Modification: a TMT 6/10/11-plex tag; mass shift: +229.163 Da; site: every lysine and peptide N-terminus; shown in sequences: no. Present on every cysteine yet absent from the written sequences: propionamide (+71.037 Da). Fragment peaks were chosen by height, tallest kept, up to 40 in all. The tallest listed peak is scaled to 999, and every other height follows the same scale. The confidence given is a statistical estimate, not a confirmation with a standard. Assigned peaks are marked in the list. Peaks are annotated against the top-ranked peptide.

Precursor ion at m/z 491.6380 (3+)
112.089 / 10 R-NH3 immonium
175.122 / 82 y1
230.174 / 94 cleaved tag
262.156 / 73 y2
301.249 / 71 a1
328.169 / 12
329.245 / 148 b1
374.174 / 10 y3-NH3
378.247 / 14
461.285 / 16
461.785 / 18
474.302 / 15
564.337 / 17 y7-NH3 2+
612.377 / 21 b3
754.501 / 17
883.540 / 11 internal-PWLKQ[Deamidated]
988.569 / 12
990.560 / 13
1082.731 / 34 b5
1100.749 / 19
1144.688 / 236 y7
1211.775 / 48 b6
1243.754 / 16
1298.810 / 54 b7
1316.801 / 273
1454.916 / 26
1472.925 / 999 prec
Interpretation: VPWLKQ[Deamidated]SR
Assignment confidence: 99%
Runners-up: none
Mods: deamidation on Q6
Mass error: +0.3 ppm
Share of listed intensity explained: 81%
Backbone bonds with an ion: 5 of 7
Source protein: Isoform 4 of Myelin basic protein (Mbp, P04370-4)
Residues: 58-65
Observed mass: 1471.892 Da
Order not fixed by the main ion series: P2-W3, L4-K5

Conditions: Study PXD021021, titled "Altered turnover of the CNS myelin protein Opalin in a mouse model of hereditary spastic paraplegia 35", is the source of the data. The origin of the sample is Mus musculus. Experimental condition: material: brain myelin; mixed conditions: wild type and FA2H knockout at 6, 13 and 17 months. Proteolytic enzyme: trypsin. Analysis was carried out on LTQ Orbitrap Velos. Charge deconvolution was applied to those fragments whose charge was readable.